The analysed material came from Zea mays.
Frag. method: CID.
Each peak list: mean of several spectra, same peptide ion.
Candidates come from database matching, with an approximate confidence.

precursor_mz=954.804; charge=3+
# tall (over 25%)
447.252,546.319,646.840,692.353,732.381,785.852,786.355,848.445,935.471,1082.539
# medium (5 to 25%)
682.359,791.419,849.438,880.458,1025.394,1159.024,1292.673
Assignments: 692.35 [y6] | 646.84 [y12²⁺] | 848.45 [y8] | 935.47 [y9] | 546.32 [b5] | 447.25 [b4] | 1082.54 [y10] | 732.38 [b7] | 1292.67 [y12] | 849.44 [y8+i] | 1159.02 [y22²⁺] | 682.36 [y13²⁺] | 791.42 [y7]
Possible sequences:
* SLFVVGEFGGNDYNAPLFSGVPFSDVK - 0.90
Order taken from the database: S1-V4, G6-E7, F8-N14, P16-L17, P22-K27